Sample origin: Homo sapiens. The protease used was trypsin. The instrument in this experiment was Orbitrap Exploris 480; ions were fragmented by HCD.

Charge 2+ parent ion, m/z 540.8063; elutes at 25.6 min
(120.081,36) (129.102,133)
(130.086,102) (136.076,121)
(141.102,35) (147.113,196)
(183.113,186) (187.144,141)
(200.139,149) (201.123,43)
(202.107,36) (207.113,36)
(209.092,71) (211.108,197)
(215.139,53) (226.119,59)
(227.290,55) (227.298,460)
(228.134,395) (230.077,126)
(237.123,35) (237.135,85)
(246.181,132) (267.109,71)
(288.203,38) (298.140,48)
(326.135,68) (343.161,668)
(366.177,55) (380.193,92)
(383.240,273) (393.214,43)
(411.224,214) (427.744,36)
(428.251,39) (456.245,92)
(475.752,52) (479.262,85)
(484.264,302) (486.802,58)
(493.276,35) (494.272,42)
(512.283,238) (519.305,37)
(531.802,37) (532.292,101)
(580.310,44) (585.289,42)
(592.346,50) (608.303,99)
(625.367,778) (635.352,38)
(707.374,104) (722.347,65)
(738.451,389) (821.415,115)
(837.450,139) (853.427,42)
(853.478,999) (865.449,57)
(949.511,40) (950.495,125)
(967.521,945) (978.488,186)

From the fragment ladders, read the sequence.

The precursor at m/z 540.8063, charge 2+, has a neutral mass of 1079.598 Da.

y series read C-terminus first; origin at water plus a proton (19.018):
y1 147.113: +128.095 = K
y2 246.181: +99.068 = V
y3 383.240: +137.059 = H
y4 512.283: +129.043 = E
y5 625.367: +113.084 = L/I
y6 738.451: +113.084 = L/I
y7 853.478: +115.027 = D
y8 967.521: +114.043 = N
Subtract the last y ion from the whole peptide (MH+): 113.08 = L/I

b-ion ladder, read starting at the N-terminus, from a single proton (1.007):
b2 228.134: +227.127 = possibly A + R, or L/I + N, or Q + V (order not shown)
b3 343.161: +115.027 = D
b4 456.245: +113.084 = L/I

Calculated mass 1079.598 Da; matched peptide INDILEHVK. The ladders do not distinguish L from I.

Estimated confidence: 0.99
Explained peaks: y1-H2O at 129.102, y1-NH3 at 130.086, y1 at 147.113, a2 at 200.139, b2-NH3 at 211.108, b2 at 228.134, int(ND) at 230.077, int(HV) at 237.135, y2 at 246.181, int(EH) at 267.109, b3-NH3 at 326.135, b3 at 343.161, int(EHV) at 366.177, int(LEH) at 380.193, y3 at 383.240, a4 at 428.251, b4 at 456.245, y8-NH3^2+ at 475.752, int(LEHV) at 479.262, y8^2+ at 484.264, int(ILEH) at 493.276, y4-H2O at 494.272, y4 at 512.283, p-H2O^2+ at 531.802, p-NH3^2+ at 532.292, y5 at 625.367, y6 at 738.451, y7 at 853.478, y8-H2O at 949.511, y8-NH3 at 950.495, y8 at 967.521